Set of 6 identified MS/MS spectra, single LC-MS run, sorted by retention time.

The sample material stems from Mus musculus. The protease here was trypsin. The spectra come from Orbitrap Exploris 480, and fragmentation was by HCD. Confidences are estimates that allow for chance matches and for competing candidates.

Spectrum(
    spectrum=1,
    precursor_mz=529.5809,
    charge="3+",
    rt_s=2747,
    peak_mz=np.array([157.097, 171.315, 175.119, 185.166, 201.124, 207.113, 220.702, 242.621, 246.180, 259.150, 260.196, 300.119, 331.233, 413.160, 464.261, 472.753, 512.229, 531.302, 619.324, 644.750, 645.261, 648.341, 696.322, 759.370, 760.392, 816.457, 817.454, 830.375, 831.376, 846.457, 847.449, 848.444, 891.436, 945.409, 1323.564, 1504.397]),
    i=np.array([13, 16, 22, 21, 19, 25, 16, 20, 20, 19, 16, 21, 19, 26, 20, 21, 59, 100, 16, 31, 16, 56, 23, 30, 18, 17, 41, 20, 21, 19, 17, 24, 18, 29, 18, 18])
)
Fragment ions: 260.196: y2 | 300.119: PSD internal | 331.233: y3 | 413.160: b4 | 512.229: b5 | 648.341: y6 | 696.322: b7 | 759.370: y7-NH3 | 891.436: y8
Possible identities:
  AGHM(ox)VPSDQGEMALK	0.90
Precursor mass error: -1.3 ppm

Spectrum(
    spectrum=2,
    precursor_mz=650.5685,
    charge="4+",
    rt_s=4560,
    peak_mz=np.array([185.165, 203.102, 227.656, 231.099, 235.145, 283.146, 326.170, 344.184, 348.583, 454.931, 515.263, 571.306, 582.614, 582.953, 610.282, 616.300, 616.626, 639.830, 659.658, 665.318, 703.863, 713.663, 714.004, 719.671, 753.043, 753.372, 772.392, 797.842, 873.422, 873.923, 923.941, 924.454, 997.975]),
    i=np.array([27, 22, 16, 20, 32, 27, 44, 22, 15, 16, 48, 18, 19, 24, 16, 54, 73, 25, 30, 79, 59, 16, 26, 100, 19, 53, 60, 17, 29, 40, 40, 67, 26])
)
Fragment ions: 203.102: a2 | 231.099: b2 | 326.170: b3-H2O | 344.184: b3 | 515.263: y14+++ | 571.306: y10++ | 582.614: y16+++ | 582.953: y16+++ isotope | 616.300: y17+++ | 639.830: y11++ | 665.318: y18+++ | 703.863: y13++ | 719.671: y19+++ | 753.372: b6 | 772.392: y14++ | 873.422: y16++ | 873.923: y16++ isotope | 923.941: y17++
Possible identities:
  ETLVYFTSDHGAHVEELGPRGER	0.90
Precursor mass error: -0.5 ppm

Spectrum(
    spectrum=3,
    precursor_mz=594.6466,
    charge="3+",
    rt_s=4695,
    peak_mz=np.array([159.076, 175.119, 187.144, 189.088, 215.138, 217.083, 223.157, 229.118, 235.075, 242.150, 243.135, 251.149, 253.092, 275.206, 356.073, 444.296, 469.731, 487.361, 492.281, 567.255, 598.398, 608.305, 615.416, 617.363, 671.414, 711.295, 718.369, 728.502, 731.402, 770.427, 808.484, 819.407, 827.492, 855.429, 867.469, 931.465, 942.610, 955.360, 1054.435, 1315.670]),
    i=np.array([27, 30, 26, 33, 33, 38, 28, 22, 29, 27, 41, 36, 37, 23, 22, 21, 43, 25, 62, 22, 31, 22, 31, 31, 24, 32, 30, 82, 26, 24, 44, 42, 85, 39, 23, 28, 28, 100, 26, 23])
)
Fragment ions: 253.092: b2 | 275.206: y2 | 487.361: y4 | 598.398: y5-NH3 | 615.416: y5 | 711.295: b6 | 728.502: y6 | 942.610: y8 | 955.360: b8 | 1054.435: b9
Possible identities:
  DHTLEDEDVIQIVKK	0.99
Precursor mass error: -1.5 ppm

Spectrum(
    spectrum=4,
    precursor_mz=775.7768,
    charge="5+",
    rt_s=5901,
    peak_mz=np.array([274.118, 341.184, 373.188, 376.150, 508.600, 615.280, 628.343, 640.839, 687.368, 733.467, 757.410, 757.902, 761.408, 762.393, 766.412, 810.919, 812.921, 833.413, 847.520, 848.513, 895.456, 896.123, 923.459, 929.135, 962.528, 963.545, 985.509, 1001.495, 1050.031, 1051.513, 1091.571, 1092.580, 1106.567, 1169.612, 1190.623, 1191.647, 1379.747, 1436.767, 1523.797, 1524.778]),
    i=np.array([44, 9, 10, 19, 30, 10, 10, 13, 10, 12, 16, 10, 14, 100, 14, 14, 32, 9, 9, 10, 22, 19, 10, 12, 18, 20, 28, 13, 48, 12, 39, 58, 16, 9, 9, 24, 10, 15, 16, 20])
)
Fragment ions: 274.118: b2 | 373.188: b3 | 376.150: PYD internal | 508.600: y13+++ | 615.280: b5 | 640.839: y11-NH3++ | 761.408: y6 | 762.393: y13++ | 812.921: y14++ | 895.456: y24+++ | 929.135: y25+++ | 985.509: y8 | 1001.495: y17++ | 1050.031: y18++ | 1106.567: y19++ | 1169.612: y10 | 1523.797: y13
Possible identities:
  SWVNQMESQTGEASKLPYDVTPEQALSHEEVKTR	0.90
Precursor mass error: -0.1 ppm

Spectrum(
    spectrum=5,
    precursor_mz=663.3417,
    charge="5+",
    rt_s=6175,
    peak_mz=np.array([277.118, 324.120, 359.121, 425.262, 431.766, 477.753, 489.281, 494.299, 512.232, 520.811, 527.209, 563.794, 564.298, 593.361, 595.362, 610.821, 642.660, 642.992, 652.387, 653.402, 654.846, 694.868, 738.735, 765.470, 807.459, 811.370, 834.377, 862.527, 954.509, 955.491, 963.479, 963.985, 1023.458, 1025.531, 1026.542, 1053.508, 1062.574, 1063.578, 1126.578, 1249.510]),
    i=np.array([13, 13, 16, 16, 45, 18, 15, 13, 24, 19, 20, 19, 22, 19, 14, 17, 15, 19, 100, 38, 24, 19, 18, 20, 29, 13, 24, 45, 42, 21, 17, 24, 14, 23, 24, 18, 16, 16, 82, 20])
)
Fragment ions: 359.121: GGED internal | 425.262: y3 | 431.766: y8++ | 489.281: y9++ | 527.209: PAGGED internal | 595.362: y5 | 610.821: y12++ | 652.387: y6 | 694.868: y14++ | 765.470: y7 | 862.527: y8 | 963.479: b26+++
Possible identities:
  KFILREDPAYLHYYDPAGGEDPLGAVHLR	0.90
Precursor mass error: -0.2 ppm
Probably co-isolated: TVTAM(ox)DVVYALK, charge 2, m/z 663.85; its peaks: 494.299: y4 | 593.361: y5 | 807.459: y7 | 1025.531: y9 | 1126.578: y10

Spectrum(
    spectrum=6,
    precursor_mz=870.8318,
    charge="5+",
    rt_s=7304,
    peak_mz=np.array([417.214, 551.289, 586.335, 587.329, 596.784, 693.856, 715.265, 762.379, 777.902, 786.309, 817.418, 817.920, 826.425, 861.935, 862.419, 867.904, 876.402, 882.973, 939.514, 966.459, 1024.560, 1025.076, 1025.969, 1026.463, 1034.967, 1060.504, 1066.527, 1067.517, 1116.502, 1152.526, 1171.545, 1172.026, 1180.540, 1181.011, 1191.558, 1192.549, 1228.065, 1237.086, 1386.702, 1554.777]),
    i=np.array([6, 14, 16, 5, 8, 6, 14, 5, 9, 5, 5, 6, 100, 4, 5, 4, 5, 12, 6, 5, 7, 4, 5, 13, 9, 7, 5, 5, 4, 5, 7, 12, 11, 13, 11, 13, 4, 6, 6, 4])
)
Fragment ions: 551.289: y15+++ | 586.335: y5 | 596.784: b9++ | 693.856: y12++ | 777.902: y14++ | 817.418: y15-H2O++ | 817.920: y15-NH3++ | 826.425: y15++ | 867.904: b14-NH3++ | 876.402: b14++ | 882.973: y16++ | 939.514: y17++ | 1024.560: y19++ | 1025.969: b17-H2O++ | 1026.463: b17-NH3++ | 1034.967: b17++ | 1060.504: y9 | 1116.502: b18++ | 1172.026: b20-NH3++ | 1180.540: b20++ | 1192.549: b9 | 1228.065: b21-H2O++ | 1237.086: b21++ | 1386.702: y12 | 1554.777: y14
Possible identities:
  QHEDFVWLHDTLTETTDYAGLIIPPAPTKPDFDGPREK	0.90
Precursor mass error: -1.3 ppm